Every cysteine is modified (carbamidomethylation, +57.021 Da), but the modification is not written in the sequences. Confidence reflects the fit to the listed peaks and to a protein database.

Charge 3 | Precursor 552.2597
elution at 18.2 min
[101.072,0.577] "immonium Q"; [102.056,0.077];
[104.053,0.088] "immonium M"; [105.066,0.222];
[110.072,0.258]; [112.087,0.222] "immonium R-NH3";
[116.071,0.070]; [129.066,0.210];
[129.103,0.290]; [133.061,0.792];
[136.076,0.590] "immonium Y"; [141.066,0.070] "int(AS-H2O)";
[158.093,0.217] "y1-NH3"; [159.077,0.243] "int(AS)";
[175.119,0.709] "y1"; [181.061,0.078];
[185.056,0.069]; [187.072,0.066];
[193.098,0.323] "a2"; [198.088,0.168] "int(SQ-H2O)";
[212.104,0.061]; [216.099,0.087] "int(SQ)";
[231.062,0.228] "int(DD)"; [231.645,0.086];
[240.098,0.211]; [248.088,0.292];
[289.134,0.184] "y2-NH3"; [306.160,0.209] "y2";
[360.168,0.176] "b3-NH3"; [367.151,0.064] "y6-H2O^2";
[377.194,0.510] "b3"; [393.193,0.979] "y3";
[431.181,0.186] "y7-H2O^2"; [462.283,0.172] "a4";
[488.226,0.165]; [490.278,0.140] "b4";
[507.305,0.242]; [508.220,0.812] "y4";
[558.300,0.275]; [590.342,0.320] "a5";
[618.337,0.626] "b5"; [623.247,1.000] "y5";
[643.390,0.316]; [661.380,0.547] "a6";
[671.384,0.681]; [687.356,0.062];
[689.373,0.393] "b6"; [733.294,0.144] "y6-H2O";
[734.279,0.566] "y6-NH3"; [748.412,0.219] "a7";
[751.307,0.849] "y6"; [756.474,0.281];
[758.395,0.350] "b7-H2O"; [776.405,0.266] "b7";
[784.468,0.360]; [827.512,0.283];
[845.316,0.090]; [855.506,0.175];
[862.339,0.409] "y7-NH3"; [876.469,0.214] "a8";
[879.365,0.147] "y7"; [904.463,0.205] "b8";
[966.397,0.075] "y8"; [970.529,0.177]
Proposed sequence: GYRIQASQQDDSMR
How sure: 99%
Alternative assignments: nothing close
Elemental formula: C66H107N23O25S | Calculated mass: 1653.7529 Da | Mass error: +2.6 ppm | Backbone bonds with an ion: 11 of 13 | From protein: Lipolysis-stimulated lipoprotein receptor (LSR, Q86X29) | Residues: 390-403 | Precursor neutral mass: 1653.757 Da | Residues whose order the peaks leave open: G1-R3

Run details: Sample: Homo sapiens. Peptide fragmentation: HCD.